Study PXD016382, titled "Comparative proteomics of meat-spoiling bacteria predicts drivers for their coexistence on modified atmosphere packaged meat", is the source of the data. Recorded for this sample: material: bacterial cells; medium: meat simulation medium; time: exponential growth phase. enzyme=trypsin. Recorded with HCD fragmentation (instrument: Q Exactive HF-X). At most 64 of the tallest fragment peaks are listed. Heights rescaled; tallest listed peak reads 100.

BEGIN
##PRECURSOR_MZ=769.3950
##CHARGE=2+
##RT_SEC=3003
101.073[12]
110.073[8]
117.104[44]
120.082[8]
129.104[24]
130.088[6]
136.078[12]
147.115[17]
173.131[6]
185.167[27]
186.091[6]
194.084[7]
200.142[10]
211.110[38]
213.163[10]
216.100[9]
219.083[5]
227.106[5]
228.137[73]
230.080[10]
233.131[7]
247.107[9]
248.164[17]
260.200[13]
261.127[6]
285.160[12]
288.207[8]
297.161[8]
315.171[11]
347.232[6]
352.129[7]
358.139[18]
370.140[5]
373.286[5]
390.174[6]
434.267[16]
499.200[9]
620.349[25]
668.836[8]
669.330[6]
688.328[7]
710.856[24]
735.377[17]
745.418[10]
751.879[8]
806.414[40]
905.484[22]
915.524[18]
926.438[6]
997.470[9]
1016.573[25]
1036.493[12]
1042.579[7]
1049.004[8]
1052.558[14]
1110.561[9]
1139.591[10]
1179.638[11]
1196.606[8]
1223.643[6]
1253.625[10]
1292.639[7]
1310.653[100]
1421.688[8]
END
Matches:
  VQGGGSFVADWSVTK [firm, 99%]
Modifications: none; Precursor mass error: +11.8 ppm; Bond coverage: 13 of 14; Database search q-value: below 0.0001; Neutral mass: 1536.775 Da; Residues the ladder does not order: V1-Q2
Peak assignments:
y13 1310.65
b2 228.14
y7 806.41
b2-NH3 211.11
y5 620.35
y14-H2O^2+ 710.86
y1-H2O 129.10
y8 905.48
y1 147.12
y6 735.38
y2 248.16
y4 434.27
y9 1052.56
imm. Q 101.07
b3 285.16
y12 1253.63
y10 1139.59
a2 200.14
y11 1196.61
imm. F 120.08
y14-NH3 1421.69
y13-H2O 1292.64
y1-NH3 130.09
internal QG 186.09
y3 347.23